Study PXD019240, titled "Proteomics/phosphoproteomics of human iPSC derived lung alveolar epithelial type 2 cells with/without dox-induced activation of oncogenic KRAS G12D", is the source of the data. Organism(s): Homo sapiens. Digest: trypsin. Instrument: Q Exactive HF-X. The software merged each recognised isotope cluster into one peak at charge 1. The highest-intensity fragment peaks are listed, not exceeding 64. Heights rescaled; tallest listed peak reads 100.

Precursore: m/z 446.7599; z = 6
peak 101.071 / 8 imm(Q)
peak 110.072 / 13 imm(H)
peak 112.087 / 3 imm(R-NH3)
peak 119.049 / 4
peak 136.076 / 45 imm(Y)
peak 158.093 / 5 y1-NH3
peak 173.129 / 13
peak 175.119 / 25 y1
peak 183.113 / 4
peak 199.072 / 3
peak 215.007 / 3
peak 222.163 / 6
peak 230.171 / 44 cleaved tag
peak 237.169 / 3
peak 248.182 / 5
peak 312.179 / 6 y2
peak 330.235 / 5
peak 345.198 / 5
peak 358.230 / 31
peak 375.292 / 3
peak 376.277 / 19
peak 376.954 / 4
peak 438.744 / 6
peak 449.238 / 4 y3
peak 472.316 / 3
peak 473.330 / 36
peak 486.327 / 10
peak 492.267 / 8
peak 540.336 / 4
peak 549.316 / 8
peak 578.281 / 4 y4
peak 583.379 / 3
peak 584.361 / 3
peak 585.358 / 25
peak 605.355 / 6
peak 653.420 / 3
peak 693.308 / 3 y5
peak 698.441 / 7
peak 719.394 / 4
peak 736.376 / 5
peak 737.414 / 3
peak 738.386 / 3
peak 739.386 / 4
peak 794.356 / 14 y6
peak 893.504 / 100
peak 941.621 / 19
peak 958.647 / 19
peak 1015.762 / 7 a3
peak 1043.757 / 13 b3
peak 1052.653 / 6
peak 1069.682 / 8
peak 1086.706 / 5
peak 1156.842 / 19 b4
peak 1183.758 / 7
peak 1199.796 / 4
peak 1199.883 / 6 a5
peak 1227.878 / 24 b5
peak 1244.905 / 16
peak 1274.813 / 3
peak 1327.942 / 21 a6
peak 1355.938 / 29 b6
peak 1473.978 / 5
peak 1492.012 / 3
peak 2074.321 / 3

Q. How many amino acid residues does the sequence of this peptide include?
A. 16 residues.

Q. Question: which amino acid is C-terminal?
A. Residue: arginine (R).

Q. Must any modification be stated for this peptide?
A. Yes, it is modified: a TMT 6/10/11-plex tag on the N-terminus, a TMT 6/10/11-plex tag on K1 and a TMT 6/10/11-plex tag on K2.

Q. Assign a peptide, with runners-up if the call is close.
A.
1. (tmt)-K(tmt)K(tmt)VLAQYYTVTDEHHR: firm, 99%

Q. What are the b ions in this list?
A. b3, b4, b5 and b6.

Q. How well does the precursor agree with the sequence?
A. With a calculated m/z of 446.7600, the error comes to -0.2 ppm.

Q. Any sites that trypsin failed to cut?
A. The peptide has 2, after K1 and K2.